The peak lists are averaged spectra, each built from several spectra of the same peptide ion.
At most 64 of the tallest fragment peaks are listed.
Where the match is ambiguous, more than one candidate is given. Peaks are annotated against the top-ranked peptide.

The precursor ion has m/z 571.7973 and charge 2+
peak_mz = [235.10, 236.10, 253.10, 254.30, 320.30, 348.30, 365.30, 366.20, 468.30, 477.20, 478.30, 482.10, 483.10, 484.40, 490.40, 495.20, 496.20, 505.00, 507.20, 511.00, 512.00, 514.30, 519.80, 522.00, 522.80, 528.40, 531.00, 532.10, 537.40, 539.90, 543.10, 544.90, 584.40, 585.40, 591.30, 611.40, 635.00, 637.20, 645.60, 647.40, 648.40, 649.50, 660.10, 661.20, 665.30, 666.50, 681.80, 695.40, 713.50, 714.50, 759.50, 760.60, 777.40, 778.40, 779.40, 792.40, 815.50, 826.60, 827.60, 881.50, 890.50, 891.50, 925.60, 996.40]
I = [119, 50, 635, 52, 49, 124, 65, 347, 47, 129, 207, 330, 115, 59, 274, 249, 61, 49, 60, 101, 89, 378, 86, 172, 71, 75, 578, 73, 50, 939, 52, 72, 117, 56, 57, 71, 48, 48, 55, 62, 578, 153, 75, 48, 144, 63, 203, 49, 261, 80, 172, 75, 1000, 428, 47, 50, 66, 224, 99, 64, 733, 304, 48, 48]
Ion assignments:
y7: 777.40
y8: 890.50
b2: 253.10
y6: 648.40
y9^2: 514.30
b3: 366.20
y8 13C: 891.50
b4: 495.20
y4: 478.30
y7-H2O: 759.50
y6 13C: 649.50
b6: 665.30
b4-H2O: 477.20
b3-H2O or y3-NH3: 348.30
b2-H2O: 235.10
y7-H2O 13C: 760.60
y3: 365.30
b6-H2O: 647.40
b4 13C: 496.20
y5: 591.30
b9: 996.40
Ranked matches: {"DHIEGILM(+15.99)AK": "99%"}
Modifications: oxidation on M8
Molecular formula: C49H83N13O16S
Matched intensity: 50%
Bonds covered: 8 of 9
From protein: Magnesium and cobalt efflux protein CorC (corC, P0AE78)
Protein's organism: Escherichia coli

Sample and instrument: Sample organism: Escherichia coli. Fragmentation: CID. The fragment scans are low resolution (about ±0.5 m/z).